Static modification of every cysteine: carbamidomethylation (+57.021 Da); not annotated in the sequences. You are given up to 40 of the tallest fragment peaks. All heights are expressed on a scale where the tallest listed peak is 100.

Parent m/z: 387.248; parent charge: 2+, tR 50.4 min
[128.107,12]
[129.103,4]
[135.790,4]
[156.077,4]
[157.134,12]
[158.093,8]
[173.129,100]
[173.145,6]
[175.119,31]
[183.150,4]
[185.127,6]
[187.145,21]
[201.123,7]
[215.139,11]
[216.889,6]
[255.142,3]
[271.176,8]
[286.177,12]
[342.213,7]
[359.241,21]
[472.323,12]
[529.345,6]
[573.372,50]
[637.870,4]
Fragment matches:
  175.119 y1 +R
  359.241 y3 +AI
  472.323 y4 +I
  573.372 y5 +T
  201.123 b2 +SI
  158.093 y1-NH3
  271.176 y2-NH3
  342.213 y3-NH3
  173.129 a2
  157.134 int. IA-CO
  185.127 int. IA
  187.145 int. IT-CO
  215.139 int. IT
  286.177 int. TIA
Proposed peptide: SITIAIR
Confidence in the match: confident
Modified residues: none
Molecular formula: C34H64N10O10
Monoisotopic mass: 772.4807 Da
Bonds covered: 4 of 6
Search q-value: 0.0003
Protein match: Transcriptional regulator (PMI2799, B4EYW3)
Location: 112-118
Neutral mass: 772.481 Da
Order taken from the database: S1-I2, A5-I6

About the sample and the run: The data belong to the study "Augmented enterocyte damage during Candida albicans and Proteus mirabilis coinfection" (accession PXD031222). Species in the dataset: Candida albicans and Proteus mirabilis HI4320. Sample details: strain: HI4320; medium: KBM cell culture medium; treatment: none (unconditioned medium); time: 5 h. Digestion: trypsin. MS instrument: Q Exactive HF.